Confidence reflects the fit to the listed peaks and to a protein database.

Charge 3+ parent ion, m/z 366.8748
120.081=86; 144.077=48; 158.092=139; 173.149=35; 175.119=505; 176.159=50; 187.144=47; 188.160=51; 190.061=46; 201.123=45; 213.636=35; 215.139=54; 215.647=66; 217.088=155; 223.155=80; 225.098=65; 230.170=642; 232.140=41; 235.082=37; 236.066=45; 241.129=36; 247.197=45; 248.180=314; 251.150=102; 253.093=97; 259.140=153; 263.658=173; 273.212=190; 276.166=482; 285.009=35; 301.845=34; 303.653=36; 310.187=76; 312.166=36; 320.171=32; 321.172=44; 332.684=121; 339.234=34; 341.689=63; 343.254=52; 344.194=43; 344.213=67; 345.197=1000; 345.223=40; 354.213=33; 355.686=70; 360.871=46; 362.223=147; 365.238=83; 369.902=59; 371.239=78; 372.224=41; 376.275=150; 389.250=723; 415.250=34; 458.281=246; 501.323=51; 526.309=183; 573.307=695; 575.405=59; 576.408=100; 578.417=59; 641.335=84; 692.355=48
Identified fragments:
m/z 175.119: y1
m/z 276.166: y2
m/z 389.250: y3
m/z 526.309: y4
m/z 263.658: y4^2
m/z 641.335: y5
m/z 321.172: y5^2
m/z 345.197: b1
m/z 458.281: b2
m/z 573.307: b3
m/z 355.686: b4^2
m/z 158.092: y1-NH3
m/z 259.140: y2-NH3
m/z 371.239: y3-H2O
m/z 372.224: y3-NH3
m/z 312.166: y5-H2O^2
m/z 692.355: b4-H2O
m/z 360.871: parent-H2O^3
m/z 187.144: int LT-CO
m/z 215.139: int LT
m/z 223.155: int HL-CO
m/z 225.098: int N[Deamidated]H-CO
m/z 251.150: int HL
m/z 253.093: int N[Deamidated]H
m/z 230.170: cleaved tag
Best match: [TMT6plex]-DIN[Deamidated]HLTR
Assignment confidence: near certain
Formula: C44[13C]4H80N13[15N]O15
Cleavages seen: 6 of 6
Neutral mass: 1097.603 Da

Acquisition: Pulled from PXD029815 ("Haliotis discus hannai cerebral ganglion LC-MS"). The biological source of the sample is Haliotis discus hannai. Experimental condition: run type: fraction series; material: cerebral ganglion; time of day: 00:00 (group D) and 12:00 (group L) mixed in TMT set. Cleavage enzyme: trypsin. Run on LTQ FT, fragmented with HCD.